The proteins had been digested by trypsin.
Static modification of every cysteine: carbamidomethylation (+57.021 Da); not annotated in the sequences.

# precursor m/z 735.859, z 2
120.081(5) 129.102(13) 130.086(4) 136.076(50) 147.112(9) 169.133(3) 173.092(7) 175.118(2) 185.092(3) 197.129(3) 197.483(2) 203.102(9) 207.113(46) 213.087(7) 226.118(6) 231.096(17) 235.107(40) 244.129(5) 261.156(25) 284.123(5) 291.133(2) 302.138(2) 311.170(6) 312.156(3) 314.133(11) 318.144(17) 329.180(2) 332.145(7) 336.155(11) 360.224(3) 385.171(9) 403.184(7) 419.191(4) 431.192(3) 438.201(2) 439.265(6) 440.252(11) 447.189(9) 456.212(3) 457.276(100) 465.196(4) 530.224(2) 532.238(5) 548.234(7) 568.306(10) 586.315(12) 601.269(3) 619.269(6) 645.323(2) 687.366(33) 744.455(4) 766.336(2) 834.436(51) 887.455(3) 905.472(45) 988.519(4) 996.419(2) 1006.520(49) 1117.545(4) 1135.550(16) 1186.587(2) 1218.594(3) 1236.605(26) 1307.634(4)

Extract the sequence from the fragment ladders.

The precursor ion at m/z 735.859 carries charge 2+, so its neutral mass is 1469.703 Da.

y series read C-terminus first; origin at water plus a proton (19.018):
y1 147.112: +128.094 = K
y2 261.156: +114.044 = N
y3 360.224: +99.068 = V
y4 457.276: +97.052 = P
y5 586.315: +129.039 = E
y6 687.366: +101.051 = T
y7 834.436: +147.070 = F
y8 905.472: +71.036 = A
y9 1006.520: +101.048 = T
y10 1135.550: +129.030 = E
y11 1236.605: +101.055 = T
y12 1307.634: +71.029 = A
Difference between MH+ and the last y ion: 163.08 = Y

Reading from the N-terminal end, the b series starts at a proton (1.007):
b2 235.107: +234.100 = a gap that fits A + Y, or F + S, or H + P (order open)
b3 336.155: +101.048 = T
b4 465.196: +129.041 = E

Answer: the peptide is YATETAFTEPVNK, with calculated mass 1469.704 Da.

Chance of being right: 99%
Fragment matches:
457.276 y4
834.436 y7
136.076 Y immonium
1006.520 y9
207.113 a2
905.472 y8
235.107 b2
687.366 y6
1236.605 y11
261.156 y2
231.096 int TE
318.144 b3-H2O
1135.550 y10
129.102 y1-H2O
586.315 y5
314.133 int TET-H2O
336.155 b3
440.252 y4-NH3
568.306 y5-H2O
147.112 y1
447.189 b4-H2O
203.102 int TE-CO
213.087 int TE-H2O
332.145 int TET
548.234 b5-H2O
173.092 int AT
403.184 int ATET
311.170 int PVN
439.265 y4-H2O
619.269 b6-H2O
244.129 y2-NH3
120.081 F immonium
130.086 y1-NH3
1117.545 y10-H2O
1307.634 y12
465.196 b4
1218.594 y11-H2O
169.133 int PV-CO
197.129 int PV
360.224 y3
887.455 y8-H2O
645.323 y12-H2O^2
996.419 b9-H2O
766.336 b7-H2O